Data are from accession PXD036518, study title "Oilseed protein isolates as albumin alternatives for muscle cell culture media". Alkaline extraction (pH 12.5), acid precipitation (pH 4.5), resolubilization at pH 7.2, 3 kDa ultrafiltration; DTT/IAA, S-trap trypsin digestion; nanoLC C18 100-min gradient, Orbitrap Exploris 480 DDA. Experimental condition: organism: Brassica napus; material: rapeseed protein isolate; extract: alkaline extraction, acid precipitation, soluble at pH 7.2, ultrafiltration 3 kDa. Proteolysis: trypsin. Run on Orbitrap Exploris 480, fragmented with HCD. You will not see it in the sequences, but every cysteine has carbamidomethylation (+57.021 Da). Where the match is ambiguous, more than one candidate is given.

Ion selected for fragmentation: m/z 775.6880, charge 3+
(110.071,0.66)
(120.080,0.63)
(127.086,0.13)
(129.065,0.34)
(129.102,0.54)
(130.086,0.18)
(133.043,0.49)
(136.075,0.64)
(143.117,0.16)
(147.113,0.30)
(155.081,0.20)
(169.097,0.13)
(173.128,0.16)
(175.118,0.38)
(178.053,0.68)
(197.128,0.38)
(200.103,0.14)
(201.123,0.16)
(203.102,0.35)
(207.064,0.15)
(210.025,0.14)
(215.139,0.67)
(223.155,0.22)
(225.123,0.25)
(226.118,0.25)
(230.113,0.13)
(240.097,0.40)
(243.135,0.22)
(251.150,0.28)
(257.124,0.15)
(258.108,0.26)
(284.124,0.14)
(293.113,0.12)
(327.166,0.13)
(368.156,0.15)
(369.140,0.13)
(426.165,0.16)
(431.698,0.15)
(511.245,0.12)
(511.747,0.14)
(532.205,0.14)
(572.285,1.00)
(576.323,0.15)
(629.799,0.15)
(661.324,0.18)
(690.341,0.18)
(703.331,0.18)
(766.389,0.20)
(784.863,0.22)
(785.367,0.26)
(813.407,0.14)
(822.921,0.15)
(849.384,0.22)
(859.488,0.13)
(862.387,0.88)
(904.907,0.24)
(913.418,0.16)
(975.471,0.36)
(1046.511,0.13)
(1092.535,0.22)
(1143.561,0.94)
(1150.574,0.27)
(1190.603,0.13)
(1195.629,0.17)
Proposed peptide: ELEQQEYFDPAIGDEEREK
Probability correct: 0.99
Modifications: none; Formula: C100H149N25O39; Calculated monoisotopic mass: 2324.0445 Da; Mass error: -1.0 ppm; Bonds covered: 12 of 18; Measured neutral mass: 2324.042 Da
Matched peaks:
120.080 → imm. F
129.102 → y1-H2O
130.086 → y1-NH3
136.075 → imm. Y
147.113 → y1
169.097 → int PA
215.139 → a2
225.123 → b2-H2O
230.113 → int EQ-CO
240.097 → int EQ-H2O
243.135 → b2
257.124 → int QQ
258.108 → int EQ
284.124 → int DPA
293.113 → int EY
426.165 → int YFD
431.698 → y7++
572.285 → y10++
629.799 → y11++
690.341 → y5
703.331 → y12++
784.863 → y13++
785.367 → y13++ 13C
849.384 → y14++
862.387 → y7
904.907 → y15-NH3++
913.418 → y15++
975.471 → y8
1046.511 → y9
1143.561 → y10